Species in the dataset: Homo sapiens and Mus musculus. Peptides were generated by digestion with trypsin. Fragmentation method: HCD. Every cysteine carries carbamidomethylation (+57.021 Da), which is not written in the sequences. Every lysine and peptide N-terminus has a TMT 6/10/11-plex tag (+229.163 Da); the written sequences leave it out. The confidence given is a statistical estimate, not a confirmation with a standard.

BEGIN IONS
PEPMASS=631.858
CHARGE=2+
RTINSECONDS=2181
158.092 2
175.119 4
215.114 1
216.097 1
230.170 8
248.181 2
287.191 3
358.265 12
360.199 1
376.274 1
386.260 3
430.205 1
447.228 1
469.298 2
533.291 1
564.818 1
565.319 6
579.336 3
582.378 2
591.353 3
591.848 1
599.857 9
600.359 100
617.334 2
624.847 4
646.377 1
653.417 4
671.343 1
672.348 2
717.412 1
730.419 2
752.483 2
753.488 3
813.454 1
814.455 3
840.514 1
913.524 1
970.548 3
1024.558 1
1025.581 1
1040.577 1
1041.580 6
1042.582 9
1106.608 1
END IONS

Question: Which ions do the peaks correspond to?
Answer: 175.119 = y1 +R | 360.199 = y3 +QG | 447.228 = y4 +S | 617.334 = y6 +AV | 730.419 = y7 +L | 287.191 = b1 +G | 386.260 = b2 +V | 533.291 = b3 +M[+15.9949] | 646.377 = b4 +L | 717.412 = b5 +A | 158.092 = y1-NH3 | 215.114 = y2-NH3 | 430.205 = y4-NH3 | 813.454 = y8-CH4SO | 469.298 = b3-CH4SO | 582.378 = b4-CH4SO | 653.417 = b5-CH4SO | 752.483 = b6-CH4SO | 358.265 = a2 | 599.857 = precursor-CH4SO^2 | 230.170 = intact tag

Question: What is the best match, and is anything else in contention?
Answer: GVM[+15.9949]LAVSQGR
ID confidence: secure

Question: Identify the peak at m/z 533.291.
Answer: m/z 533.291 is identified as b3, representing the first 3 residues (GVM), charge 1+.

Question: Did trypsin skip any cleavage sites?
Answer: None present.

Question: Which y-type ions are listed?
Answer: y1, y3, y4, y6 and y7.